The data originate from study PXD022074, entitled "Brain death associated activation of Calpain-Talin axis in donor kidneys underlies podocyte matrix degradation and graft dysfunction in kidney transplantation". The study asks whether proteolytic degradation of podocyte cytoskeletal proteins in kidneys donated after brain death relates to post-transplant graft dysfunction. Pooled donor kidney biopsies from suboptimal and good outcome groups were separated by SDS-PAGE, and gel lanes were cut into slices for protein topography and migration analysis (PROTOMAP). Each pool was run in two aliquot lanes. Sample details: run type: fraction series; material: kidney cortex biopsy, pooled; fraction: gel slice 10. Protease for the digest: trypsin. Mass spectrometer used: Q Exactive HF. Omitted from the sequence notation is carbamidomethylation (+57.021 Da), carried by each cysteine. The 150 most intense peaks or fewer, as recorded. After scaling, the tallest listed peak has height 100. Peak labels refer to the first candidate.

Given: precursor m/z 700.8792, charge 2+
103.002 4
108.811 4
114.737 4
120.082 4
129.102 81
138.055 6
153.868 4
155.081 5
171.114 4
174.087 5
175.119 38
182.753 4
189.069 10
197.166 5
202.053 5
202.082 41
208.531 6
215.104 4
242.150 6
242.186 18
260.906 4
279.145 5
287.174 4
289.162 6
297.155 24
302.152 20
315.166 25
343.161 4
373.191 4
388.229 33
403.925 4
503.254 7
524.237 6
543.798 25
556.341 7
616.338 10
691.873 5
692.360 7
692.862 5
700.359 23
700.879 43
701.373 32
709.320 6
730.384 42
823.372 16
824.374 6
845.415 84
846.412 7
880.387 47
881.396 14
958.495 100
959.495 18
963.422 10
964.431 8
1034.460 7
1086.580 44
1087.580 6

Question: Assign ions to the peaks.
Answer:
175.119	y1
289.162	y2
388.229	y3
503.254	y4
616.338	y5
730.384	y6
845.415	y7
958.495	y8
1086.580	y9
543.798	y9 2+
202.082	b2
315.166	b3
556.341	b5
297.155	b3-H2O
174.087	a2
287.174	a3
691.873	prec-H2O 2+
692.360	prec-NH3 2+
700.879	prec 2+
215.104	DV internal
242.186	LK internal
343.161	IDN internal
692.862	prec-NH3 2+ isotope
846.412	y7 isotope
959.495	y8 isotope
1087.580	y9 isotope

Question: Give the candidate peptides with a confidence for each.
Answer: NSLKIDNLDVNR
Estimated confidence: confident
Not ruled out: n/a